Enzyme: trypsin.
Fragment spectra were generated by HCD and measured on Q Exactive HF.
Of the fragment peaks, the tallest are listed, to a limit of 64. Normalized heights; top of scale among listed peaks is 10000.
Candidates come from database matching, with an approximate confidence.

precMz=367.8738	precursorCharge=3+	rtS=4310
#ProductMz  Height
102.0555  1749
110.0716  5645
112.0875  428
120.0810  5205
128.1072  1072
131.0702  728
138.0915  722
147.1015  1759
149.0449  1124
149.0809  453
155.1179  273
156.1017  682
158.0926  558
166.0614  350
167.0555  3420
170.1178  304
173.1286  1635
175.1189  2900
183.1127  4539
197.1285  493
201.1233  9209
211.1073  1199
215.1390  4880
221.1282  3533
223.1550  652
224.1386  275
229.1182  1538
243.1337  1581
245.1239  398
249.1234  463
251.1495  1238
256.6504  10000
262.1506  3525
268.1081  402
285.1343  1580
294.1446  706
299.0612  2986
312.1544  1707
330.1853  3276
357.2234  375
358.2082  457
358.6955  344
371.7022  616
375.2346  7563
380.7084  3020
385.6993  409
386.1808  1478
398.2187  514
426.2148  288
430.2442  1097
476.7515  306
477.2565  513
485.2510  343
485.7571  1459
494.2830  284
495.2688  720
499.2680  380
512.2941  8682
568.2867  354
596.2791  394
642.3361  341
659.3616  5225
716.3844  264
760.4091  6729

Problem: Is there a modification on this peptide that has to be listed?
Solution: No, none.

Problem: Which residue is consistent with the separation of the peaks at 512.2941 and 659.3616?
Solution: With a residue mass of 147.0684, phenylalanine (F) matches the gap of 147.0675.

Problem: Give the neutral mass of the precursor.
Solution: Evaluating 3 × (m/z − 1.00728) gives 1100.600 Da.

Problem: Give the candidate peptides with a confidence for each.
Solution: IEVTFHLSR (99%)

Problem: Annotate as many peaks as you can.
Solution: Imm-E (102.0555) | Imm-H (110.0716) | Imm-R-17 (112.0875) | Imm-F (120.0810) | y1-17 (158.0926) | int VT-28 (173.1286) | y1 (175.1189) | int VT-18 (183.1127) | int VT (201.1233) | int EV-18 (211.1073) | a2 (215.1390) | int TF-28 (221.1282) | int HL-28 (223.1550) | int EV (229.1182) | b2 (243.1337) | y2-17 (245.1239) | int TF (249.1234) | int HL (251.1495) | y4^2 (256.6504) | y2 (262.1506) | int FH (285.1343) | y5^2 (330.1853) | y3-18 (357.2234) | y3-17 (358.2082) | y6-18^2 (371.7022) | y3 (375.2346) | y6^2 (380.7084) | int TFH (386.1808) | int FHL (398.2187) | y7^2 (430.2442) | int VTFH (485.2510) | y8-18^2 (485.7571) | y4-18 (494.2830) | y4-17 (495.2688) | int TFHL (499.2680) | y4 (512.2941) | y5-17 (642.3361) | y5 (659.3616) | y6 (760.4091)

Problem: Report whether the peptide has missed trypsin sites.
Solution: No missed cleavages.

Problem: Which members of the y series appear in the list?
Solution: y1, y2, y3, y4, y5, y6 and y7.

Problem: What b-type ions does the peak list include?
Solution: b2.

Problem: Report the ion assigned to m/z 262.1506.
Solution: You are looking at y2 at m/z 262.1506, which corresponds to the last 2 residues (SR), charge 1+.